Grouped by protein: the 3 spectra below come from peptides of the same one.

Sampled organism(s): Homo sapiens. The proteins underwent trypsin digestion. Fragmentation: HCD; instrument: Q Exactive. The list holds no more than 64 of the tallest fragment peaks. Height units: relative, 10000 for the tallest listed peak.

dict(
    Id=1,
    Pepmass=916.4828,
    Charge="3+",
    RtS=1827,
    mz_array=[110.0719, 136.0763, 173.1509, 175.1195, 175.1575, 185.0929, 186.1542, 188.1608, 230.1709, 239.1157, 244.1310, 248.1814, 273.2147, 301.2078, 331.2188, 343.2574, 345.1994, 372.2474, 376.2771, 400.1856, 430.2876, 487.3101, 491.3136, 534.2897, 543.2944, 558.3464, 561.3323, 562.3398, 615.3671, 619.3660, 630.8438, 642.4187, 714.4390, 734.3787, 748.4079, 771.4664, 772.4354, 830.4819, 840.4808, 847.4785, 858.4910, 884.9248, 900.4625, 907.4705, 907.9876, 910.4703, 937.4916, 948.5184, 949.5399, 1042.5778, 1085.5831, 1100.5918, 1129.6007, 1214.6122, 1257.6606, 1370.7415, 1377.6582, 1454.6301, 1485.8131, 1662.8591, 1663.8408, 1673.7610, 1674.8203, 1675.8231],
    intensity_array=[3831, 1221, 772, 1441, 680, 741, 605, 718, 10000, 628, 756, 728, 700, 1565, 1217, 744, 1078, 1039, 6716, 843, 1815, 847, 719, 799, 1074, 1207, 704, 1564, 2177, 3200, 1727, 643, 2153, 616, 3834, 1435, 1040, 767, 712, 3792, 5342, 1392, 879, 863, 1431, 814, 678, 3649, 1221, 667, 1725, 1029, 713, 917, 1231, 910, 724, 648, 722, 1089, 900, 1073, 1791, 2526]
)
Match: (tmt)-TVGAGVGSPSSQLYEHTVEGGEK(tmt)
Posterior probability: 0.99
Peak assignments: 110.0719 immonium H; 136.0763 immonium Y; 185.0929 int SP; 230.1709 cleaved tag; 239.1157 int HT; 244.1310 int VGS; 331.2188 b1; 376.2771 y1; 400.1856 int PSSQ; 430.2876 b2; 487.3101 b3; 534.2897 y8-H2O++; 543.2944 y8++; 558.3464 b4; 562.3398 y3; 615.3671 b5; 619.3660 y4; 714.4390 b6; 748.4079 y5; 771.4664 b7; 840.4808 b8-H2O; 847.4785 y6; 858.4910 b8; 900.4625 b16++; 910.4703 parent-H2O+++; 948.5184 y7; 1042.5778 b10; 1085.5831 y8; 1129.6007 b11; 1214.6122 y9; 1257.6606 b12; 1370.7415 b13; 1662.8591 b15

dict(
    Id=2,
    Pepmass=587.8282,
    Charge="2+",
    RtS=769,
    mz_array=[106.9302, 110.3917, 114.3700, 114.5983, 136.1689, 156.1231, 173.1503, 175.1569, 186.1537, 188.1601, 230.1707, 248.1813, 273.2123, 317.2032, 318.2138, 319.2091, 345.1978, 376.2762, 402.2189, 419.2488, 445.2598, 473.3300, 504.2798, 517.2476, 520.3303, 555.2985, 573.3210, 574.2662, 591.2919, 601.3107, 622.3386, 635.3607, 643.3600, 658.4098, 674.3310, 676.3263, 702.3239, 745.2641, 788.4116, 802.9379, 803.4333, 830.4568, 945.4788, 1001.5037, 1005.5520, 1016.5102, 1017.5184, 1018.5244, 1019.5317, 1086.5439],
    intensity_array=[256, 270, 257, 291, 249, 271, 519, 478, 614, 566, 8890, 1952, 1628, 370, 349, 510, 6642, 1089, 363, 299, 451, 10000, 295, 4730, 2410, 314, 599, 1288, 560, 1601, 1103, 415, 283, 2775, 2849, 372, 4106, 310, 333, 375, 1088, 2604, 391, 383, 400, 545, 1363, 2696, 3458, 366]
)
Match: (tmt)-N(deam)GDGQPK(tmt)
Posterior probability: 0.99
Peak assignments: 230.1707 cleaved tag; 317.2032 a1; 345.1978 b1; 376.2762 y1; 402.2189 b2; 473.3300 y2; 517.2476 b3; 574.2662 b4; 658.4098 y4; 674.3310 a5; 702.3239 b5; 830.4568 y6

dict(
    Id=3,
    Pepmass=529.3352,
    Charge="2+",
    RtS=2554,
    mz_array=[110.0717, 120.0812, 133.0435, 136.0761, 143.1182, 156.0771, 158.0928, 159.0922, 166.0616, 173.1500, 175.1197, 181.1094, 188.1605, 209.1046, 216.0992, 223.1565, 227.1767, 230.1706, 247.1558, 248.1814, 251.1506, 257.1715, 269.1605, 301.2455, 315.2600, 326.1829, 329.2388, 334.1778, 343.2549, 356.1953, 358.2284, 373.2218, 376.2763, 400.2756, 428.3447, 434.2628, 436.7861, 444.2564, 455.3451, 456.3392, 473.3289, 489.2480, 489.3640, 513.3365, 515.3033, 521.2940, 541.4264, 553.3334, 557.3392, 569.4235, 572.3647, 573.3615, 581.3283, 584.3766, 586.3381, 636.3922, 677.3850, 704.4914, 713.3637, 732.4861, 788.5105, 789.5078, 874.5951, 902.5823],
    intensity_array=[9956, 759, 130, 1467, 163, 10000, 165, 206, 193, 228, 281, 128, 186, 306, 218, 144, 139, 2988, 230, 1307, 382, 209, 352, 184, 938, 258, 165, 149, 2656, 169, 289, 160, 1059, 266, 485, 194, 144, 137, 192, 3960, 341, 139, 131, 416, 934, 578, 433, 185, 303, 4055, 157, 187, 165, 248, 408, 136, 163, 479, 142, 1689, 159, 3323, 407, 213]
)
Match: (tmt)-LLLYGLH
Posterior probability: 0.98
Peak assignments: 110.0717 immonium H; 136.0761 immonium Y; 156.0771 y1; 227.1767 int LL; 230.1706 cleaved tag; 251.1506 y2-H2O; 269.1605 y2; 315.2600 a1; 326.1829 y3; 334.1778 int LYG; 343.2549 b1; 428.3447 a2; 456.3392 b2; 489.2480 y4; 541.4264 a3; 569.4235 b3; 704.4914 a4; 732.4861 b4; 789.5078 b5

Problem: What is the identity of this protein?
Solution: Tenascin-X (TNXB, P22105).